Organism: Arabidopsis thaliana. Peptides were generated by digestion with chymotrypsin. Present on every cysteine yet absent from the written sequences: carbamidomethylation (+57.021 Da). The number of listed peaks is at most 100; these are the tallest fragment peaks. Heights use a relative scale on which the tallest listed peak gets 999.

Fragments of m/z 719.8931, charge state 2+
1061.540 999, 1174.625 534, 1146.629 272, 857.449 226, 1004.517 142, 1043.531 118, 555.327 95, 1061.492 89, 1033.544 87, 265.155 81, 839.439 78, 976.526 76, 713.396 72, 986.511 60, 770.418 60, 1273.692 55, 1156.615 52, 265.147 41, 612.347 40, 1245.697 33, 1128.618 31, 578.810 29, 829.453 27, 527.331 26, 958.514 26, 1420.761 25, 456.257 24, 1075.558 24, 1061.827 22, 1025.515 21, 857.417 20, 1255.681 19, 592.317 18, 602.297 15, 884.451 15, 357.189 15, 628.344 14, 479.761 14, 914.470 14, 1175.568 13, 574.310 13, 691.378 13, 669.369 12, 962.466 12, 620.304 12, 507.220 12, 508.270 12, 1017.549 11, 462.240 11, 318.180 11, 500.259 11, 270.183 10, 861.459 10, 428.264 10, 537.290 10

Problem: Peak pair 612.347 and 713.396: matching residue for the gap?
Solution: The observed gap, 101.049, agrees with the residue mass of threonine (T), 101.048.

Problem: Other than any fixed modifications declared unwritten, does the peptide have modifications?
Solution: Nope.

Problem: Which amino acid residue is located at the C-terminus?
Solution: Phenylalanine, F.

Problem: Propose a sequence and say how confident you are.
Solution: AERVVGTGSFGIVF
Certainty: 98%

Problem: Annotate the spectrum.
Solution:
265.16  y2
270.18  GIV internal
318.18  FGI internal
357.19  b3
428.26  a4
456.26  b4
527.33  a5
555.33  b5
578.81  b12-H2O^2
612.35  b6
628.34  b13-H2O^2
713.40  b7
770.42  b8
829.45  a9
839.44  b9-H2O
857.45  b9
884.45  y9
976.53  a10
986.51  b10-H2O
1004.52  b10
1033.54  a11
1043.53  b11-H2O
1061.54  b11
1146.63  a12
1156.62  b12-H2O
1174.63  b12
1245.70  a13
1255.68  b13-H2O
1273.69  b13

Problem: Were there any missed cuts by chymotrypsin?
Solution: 1, namely after F10.

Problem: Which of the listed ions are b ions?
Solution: b3, b4, b5, b6, b7, b8, b9, b10, b11, b12 and b13.

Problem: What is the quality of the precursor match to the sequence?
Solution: Calc. m/z 719.8881, error +7.0 ppm.

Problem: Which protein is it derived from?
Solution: Shaggy-related protein kinase zeta (ASK6, Q39010), residues 74 to 87; number of other genes with the same peptide: 8.